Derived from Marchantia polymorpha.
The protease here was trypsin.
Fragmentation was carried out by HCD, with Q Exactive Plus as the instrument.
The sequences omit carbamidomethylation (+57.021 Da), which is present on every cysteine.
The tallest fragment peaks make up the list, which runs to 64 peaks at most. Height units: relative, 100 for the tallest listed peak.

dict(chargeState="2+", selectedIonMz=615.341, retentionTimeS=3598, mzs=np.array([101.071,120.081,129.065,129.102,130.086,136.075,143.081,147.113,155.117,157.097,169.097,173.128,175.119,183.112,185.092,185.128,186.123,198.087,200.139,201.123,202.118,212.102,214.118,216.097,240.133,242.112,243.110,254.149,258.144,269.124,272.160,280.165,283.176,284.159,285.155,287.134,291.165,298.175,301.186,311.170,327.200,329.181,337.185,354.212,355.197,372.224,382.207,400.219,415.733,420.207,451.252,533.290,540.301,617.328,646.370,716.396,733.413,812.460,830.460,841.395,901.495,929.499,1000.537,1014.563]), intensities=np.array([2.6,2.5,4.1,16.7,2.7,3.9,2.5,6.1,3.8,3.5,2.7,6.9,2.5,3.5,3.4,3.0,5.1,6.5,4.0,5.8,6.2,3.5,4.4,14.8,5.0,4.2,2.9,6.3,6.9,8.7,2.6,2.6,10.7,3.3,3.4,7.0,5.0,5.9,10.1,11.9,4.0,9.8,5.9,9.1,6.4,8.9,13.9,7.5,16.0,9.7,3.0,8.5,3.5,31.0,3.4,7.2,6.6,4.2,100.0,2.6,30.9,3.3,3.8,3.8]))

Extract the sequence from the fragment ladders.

The precursor ion (m/z 615.341, charge 2+) has a neutral mass of 1228.667 Da.

The y series goes from the C-terminus, and its starting value is water plus a proton (19.018):
y1 147.113: +128.095 = K
y3 291.165: +144.052 = maybe G + S; order not shown
y4 420.207: +129.042 = E
y5 533.290: +113.083 = L/I
y6 646.370: +113.080 = L/I
y7 733.413: +87.043 = S
y8 830.460: +97.047 = P
y9 901.495: +71.035 = A
From the final y ion to the whole peptide (MH+): 328.18 = a gap, not read here

The b series goes from the N-terminus, and its starting value is a proton (1.007):
b 129.065: +128.058 = maybe Q, or A + G; order not shown
b 216.097: +87.032 = S
b 329.181: +113.084 = L/I
b 400.219: +71.038 = A

Reading, N- to C-terminus: <gap 128.058>SLAPSLLE<gap 144.052>K (unresolved stretches are given as masses). Leu and Ile weigh the same, so both are written L.

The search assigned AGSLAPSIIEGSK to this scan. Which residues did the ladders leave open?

128.058 Da is AG, whose residues add up to 128.059.
144.052 Da is GS, whose residues add up to 144.053.
Peptide mass: 1228.666 Da (calculated).

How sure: very strong
Peak labels: 101.071: a(2); 129.065: b(2); 129.102: y(1)-H2O; 130.086: y(1)-NH3; 147.113: y(1); 157.097: int(PS-CO); 169.097: int(AP); 173.128: int(SL-CO); 183.112: int(SL-H2O); 185.092: int(PS); 185.128: int(LA); 198.087: b(3)-H2O; 201.123: int(SL); 216.097: b(3); 240.133: int(GSL-H2O); 254.149: int(SLA-H2O); 258.144: int(GSL); 272.160: int(SLA); 280.165: int(PSI-H2O); 291.165: y(3); 298.175: int(PSI); 301.186: a(4); 311.170: b(4)-H2O; 329.181: b(4); 372.224: a(5); 382.207: b(5)-H2O; 400.219: b(5); 415.733: y(8) 2+; 420.207: y(4); 451.252: y(9) 2+; 533.290: y(5); 540.301: int(PSIIE); 646.370: y(6); 733.413: y(7); 830.460: y(8); 901.495: y(9)